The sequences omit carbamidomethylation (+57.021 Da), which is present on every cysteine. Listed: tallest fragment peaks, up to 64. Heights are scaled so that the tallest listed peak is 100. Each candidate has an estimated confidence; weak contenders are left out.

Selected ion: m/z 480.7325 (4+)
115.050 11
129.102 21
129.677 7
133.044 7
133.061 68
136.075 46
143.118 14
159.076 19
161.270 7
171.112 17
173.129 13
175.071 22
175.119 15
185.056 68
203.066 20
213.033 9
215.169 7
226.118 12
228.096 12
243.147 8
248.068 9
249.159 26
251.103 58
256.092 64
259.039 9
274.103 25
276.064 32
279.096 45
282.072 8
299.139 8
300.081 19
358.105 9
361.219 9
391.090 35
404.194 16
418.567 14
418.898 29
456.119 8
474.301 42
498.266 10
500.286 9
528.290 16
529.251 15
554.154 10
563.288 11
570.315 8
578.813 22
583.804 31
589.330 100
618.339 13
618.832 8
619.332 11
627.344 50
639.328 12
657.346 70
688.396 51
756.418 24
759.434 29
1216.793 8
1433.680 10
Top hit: DCDYLPTGNKVPRPCK
Confidence: very high
Theoretical neutral mass: 1918.9030 Da
Share of listed intensity explained: 30%
Bonds covered: 9 of 15
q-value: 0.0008
Species: Salmo salar
Neutral mass: 1918.901 Da
Stretches of unproven order: D1-C2, G8-K10, P12-R13, P14-K16
What each peak is:
129.10  y1-H2O
133.04  C(cam) immonium
136.08  Y immonium
248.07  a2
276.06  b2
391.09  b3
404.19  y3
418.57  y11^3
498.27  internal PTGNK
528.29  y9^2
554.15  b4
578.81  y10^2
618.34  y11-H2O^2
618.83  y11-NH3^2
619.33  y11-NH3^2 iso1
627.34  y11^2
657.35  y5
756.42  y6

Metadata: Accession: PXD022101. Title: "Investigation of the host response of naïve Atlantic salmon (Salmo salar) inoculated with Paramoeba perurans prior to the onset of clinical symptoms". The sample material stems from Salmo salar. The proteins were cleaved with trypsin. MS/MS on Q Exactive, fragmentation by HCD.